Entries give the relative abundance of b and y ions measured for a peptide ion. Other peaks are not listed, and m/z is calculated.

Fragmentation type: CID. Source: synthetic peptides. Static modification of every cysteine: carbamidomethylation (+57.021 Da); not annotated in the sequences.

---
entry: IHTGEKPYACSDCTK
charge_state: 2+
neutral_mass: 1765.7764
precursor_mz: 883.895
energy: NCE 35
mzs: [248.160, 251.150, 352.198, 382.208, 408.191, 409.219, 421.163, 499.259, 523.218, 538.262, 551.221, 579.274, 610.250, 615.268, 666.357, 680.304, 708.300, 758.824, 760.319, 763.410, 770.281, 810.843, 827.353, 841.318, 926.473, 997.510, 1004.381, 1101.434, 1157.541, 1229.529, 1244.573, 1358.572, 1359.600, 1415.593, 1516.641, 1519.630, 1620.678, 1653.700]
intensities: [1, 56, 73, 2, 162, 51, 1, 3, 38, 179, 2, 8, 81, 29, 226, 19, 22, 609, 131, 17, 130, 150, 256, 126, 63, 86, 47, 999, 57, 184, 21, 31, 187, 197, 248, 29, 12, 1]
annotation: ["y2", "b2", "b3", "b7^2", "y3", "b4", "y7^2", "b9^2", "y4", "b5", "y9^2", "b10^2", "y5", "y10^2", "b6", "b12^2", "y12^2", "y13^2", "b13^2", "b7", "y6", "b14^2", "y14^2", "y7", "b8", "b9", "y8", "y9", "b10", "y10", "b11", "y11", "b12", "y12", "y13", "b13", "b14", "y14"]

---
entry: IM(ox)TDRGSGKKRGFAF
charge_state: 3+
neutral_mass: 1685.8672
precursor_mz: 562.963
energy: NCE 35
mzs: [166.086, 237.123, 261.127, 299.161, 317.155, 362.174, 363.208, 384.192, 389.182, 417.692, 427.256, 441.213, 455.767, 477.201, 481.740, 499.283, 527.793, 597.314, 605.844, 623.838, 633.302, 652.349, 663.357, 690.324, 713.881, 725.409, 761.401, 777.356, 787.399, 834.377, 853.504, 910.526, 962.472, 997.558, 1054.579]
intensities: [41, 13, 45, 2, 1, 7, 44, 8, 8, 9, 28, 65, 57, 86, 56, 48, 44, 99, 519, 32, 9, 18, 65, 13, 999, 172, 281, 16, 443, 16, 9, 14, 24, 2, 7]
annotation: ["y1", "y2", "b2", "y5^2", "b5^2", "b3", "y6^2", "y3", "b7^2", "b8^2", "y7^2", "y4", "y8^2", "b4", "b9^2", "y9^2", "y10^2", "y5", "y11^2", "b11^2", "b5", "b12^2", "y12^2", "b6", "y13^2", "y6", "b14^2", "b7", "y14^2", "b8", "y7", "y8", "b9", "y9", "y10"]

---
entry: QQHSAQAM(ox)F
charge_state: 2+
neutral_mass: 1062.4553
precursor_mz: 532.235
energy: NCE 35
mzs: [166.086, 241.111, 257.124, 313.122, 340.659, 376.178, 384.159, 394.183, 404.176, 449.695, 468.206, 481.215, 512.217, 552.253, 583.254, 670.286, 680.311, 751.348, 807.345, 898.384, 935.404]
intensities: [92, 1, 17, 364, 10, 149, 380, 110, 40, 999, 15, 18, 93, 69, 27, 60, 277, 227, 43, 29, 4]
annotation: ["y1", "b4^2", "b2", "y2", "b6^2", "b7^2", "y3", "b3", "y7^2", "b8^2", "y8^2", "b4", "y4", "b5", "y5", "y6", "b6", "b7", "y7", "b8", "y8"]